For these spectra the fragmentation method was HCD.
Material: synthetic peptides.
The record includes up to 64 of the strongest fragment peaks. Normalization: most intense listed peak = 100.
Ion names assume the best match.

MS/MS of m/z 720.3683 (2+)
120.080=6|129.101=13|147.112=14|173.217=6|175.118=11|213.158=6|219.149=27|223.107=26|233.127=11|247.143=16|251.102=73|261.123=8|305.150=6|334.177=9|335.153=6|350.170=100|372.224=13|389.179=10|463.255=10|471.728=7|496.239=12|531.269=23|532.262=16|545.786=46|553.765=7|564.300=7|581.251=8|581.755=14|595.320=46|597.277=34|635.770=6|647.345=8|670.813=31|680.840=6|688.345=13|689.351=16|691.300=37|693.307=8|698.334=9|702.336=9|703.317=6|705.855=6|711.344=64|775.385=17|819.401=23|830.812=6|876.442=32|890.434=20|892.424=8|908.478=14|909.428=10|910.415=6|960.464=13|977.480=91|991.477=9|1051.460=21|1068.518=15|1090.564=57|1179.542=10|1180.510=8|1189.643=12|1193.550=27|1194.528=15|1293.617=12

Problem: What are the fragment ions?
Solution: y1 = 147.112 | y3 = 372.224 | y4 = 532.262 | y5 = 688.345 | y6 = 775.385 | y7 = 876.442 | y8 = 977.480 | y9 = 1090.564 | y9^2 = 545.786 | y10 = 1189.643 | y10^2 = 595.320 | b2 = 251.102 | b3 = 350.170 | b4 = 463.255 | b5 = 564.300 | b8 = 908.478 | b9 = 1068.518 | b11 = 1293.617 | y1-H2O = 129.101 | y8-NH3 = 960.464 | b6-H2O = 647.345 | a2 = 223.107 | int VI = 213.158

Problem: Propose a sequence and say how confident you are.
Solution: SYVITTSRC(cam)PQK
Estimated probability: 99%
Alternatives: -
Looks chimeric with: VFSDTAKC(cam)PVC(cam)R [z=2] - y1 = 175.118 | b2 = 247.143 | b3 = 334.177 | y4 = 531.269 | y5 = 691.300 | y7 = 890.434 | y8 = 991.477